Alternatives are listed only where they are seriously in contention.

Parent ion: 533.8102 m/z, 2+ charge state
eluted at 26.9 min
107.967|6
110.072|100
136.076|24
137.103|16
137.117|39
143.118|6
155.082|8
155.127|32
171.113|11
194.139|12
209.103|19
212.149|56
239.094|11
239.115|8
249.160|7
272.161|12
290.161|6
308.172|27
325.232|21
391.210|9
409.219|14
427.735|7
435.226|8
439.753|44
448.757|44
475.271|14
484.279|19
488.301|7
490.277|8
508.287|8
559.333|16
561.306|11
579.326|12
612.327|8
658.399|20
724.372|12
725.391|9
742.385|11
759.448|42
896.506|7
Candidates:
#1 VAHTVAYLGK[+8.0142] (confident)
PTMs: a heavy SILAC label on K10; Calculated monoisotopic mass: 1065.6062 Da; Matched intensity: 89%; Backbone bonds with an ion: 9 of 9
Peak annotations: imm H 110.072, imm Y 136.076, y1-H2O 137.117, a2 143.118, y1 155.127, b2 171.113, y2-H2O 194.139, int(AH) 209.103, y2 212.149, int(HT) 239.115, int(TVA) 272.161, b6 2+ 290.161, b3 308.172, y3 325.232, b4-H2O 391.210, b4 409.219, int(TVAY) 435.226, y8-H2O 2+ 439.753, y8 2+ 448.757, y9-H2O 2+ 475.271, y9 2+ 484.279, y4 488.301, b5-H2O 490.277, b5 508.287, y5 559.333, b6 579.326, y6 658.399, b7-H2O 724.372, b7 742.385, y7 759.448, y8 896.506

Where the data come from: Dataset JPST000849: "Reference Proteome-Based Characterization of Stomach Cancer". The sample analysed here came from Homo sapiens. Conditions of this sample: strain: SNU-1; material: cells; health: stomach cancer; fraction: fraction 7. Digested with trypsin. Fragmentation: HCD; instrument: Q Exactive.